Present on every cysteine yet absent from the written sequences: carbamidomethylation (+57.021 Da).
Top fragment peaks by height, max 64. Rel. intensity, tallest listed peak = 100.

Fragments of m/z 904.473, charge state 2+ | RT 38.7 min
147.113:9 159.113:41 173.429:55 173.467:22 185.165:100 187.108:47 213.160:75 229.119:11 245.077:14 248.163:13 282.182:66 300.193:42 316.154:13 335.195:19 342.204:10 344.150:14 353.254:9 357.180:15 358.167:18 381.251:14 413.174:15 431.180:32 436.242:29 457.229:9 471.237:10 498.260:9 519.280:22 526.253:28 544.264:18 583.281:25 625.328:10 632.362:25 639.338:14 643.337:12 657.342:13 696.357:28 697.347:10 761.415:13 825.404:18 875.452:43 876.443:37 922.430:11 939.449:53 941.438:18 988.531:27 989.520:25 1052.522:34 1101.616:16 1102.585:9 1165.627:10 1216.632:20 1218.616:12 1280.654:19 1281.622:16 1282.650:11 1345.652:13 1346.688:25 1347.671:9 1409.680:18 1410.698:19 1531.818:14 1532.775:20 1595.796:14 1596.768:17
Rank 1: LVSVEDLINELM[Oxidation]TSTK (confident)
Monoisotopic mass: 1806.9285 Da
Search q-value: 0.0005
From protein: Oxidoreductase, 2-nitropropane dioxygenase family protein (HMPREF0397_0307, D5RAS2)
Measured neutral mass: 1806.931 Da
Annotated peaks:
| m/z | ion |
|---|---|
| 147.113 | y1 |
| 248.163 | y2 |
| 335.195 | y3 |
| 436.242 | y4 |
| 583.281 | y5 |
| 696.357 | y6 |
| 825.404 | y7 |
| 939.449 | y8 |
| 1052.522 | y9 |
| 1165.627 | y10 |
| 1280.654 | y11 |
| 1409.680 | y12 |
| 1595.796 | y14 |
| 213.160 | b2 |
| 300.193 | b3 |
| 643.337 | b6 |
| 519.280 | y5-CH4SO |
| 632.362 | y6-CH4SO |
| 875.452 | y8-CH4SO |
| 922.430 | y8-NH3 |
| 988.531 | y9-CH4SO |
| 1101.616 | y10-CH4SO |
| 282.182 | b3-H2O |
| 381.251 | b4-H2O |
| 625.328 | b6-H2O |
| 185.165 | a2 |
| 159.113 | int(VS-CO) |
| 187.108 | int(VS) |
| 229.119 | int(VE) |
| 245.077 | int(ED) |
| 316.154 | int(SVE) |
| 342.204 | int(DLI) |
| 357.180 | int(INE) |
| 431.180 | int(SVED) |
| 457.229 | int(VEDL) |

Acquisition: The sample analysed here came from Fusobacterium nucleatum subsp. nucleatum ATCC 23726. The sample: strain: ATCC 23726. Digestion enzyme: trypsin. These are HCD spectra acquired on Orbitrap Fusion.